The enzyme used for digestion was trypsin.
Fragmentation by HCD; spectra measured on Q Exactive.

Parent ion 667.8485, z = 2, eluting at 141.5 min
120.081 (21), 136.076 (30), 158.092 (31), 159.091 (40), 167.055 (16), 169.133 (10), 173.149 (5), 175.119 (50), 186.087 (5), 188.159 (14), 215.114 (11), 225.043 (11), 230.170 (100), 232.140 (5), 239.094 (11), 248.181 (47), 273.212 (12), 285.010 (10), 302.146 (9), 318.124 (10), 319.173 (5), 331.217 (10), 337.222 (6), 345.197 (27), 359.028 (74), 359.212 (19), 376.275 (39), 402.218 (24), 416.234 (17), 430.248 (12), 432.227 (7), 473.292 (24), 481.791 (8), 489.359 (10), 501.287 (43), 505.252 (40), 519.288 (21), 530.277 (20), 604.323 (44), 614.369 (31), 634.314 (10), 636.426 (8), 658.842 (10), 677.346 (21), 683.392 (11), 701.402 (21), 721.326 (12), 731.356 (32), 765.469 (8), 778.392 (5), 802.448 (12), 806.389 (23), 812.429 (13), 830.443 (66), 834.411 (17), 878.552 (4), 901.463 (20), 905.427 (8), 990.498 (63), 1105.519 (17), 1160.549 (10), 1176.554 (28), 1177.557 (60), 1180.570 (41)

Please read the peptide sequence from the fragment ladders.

The precursor m/z of 667.8485 at charge 2+ translates to a neutral mass of 1333.682 Da.

y ladder from the C-terminus, baseline water + proton = 19.018:
y1 175.119: +156.101 = R
y2 232.140: +57.021 = G
y3 319.173: +87.033 = S
y4 505.252: +186.079 = W
y6 721.326: +216.074 = possibly D + T, or E + S
y7 834.411: +113.085 = L/I
y 990.498: +156.087 = possibly R, or G + V
Taking the last y ion from MH+ leaves 344.19 = D with the terminal +229.16

b ions read from the N-terminal end; the starting point is a proton (1.007):
b1 345.197: +344.190 = D with the terminal +229.16
b2 402.218: +57.021 = G
b3 501.287: +99.069 = V
b4 614.369: +113.082 = L/I
b5 701.402: +87.033 = S
b6 830.443: +129.041 = E

Assigned peptide [TMT6plex]-DGVLSEWSGR, theoretical mass 1333.683 Da. Note that the steps do not separate L from I.

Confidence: 0.99
Annotation:
158.092 → y(1)-NH3+
159.091 → immonium W
175.119 → y(1)+
215.114 → y(2)-NH3+
230.170 → whole tag
232.140 → y(2)+
302.146 → y(3)-NH3+
319.173 → y(3)+
345.197 → b(1)+
402.218 → b(2)+
473.292 → a(3)+
501.287 → b(3)+
505.252 → y(4)+
614.369 → b(4)+
658.842 → p-H2O++
683.392 → b(5)-H2O+
701.402 → b(5)+
721.326 → y(6)+
802.448 → a(6)+
812.429 → b(6)-H2O+
830.443 → b(6)+
834.411 → y(7)+
990.498 → y(9)+
Another precursor seems to contribute: [TMT6plex]-ADNFEYSDPVDGSISR/3 at m/z 667.65, with b(2)+ 416.234, y(5)+ 519.288, b(3)+ 530.277, y(6)+ 634.314, b(4)+ 677.346, b(5)+ 806.389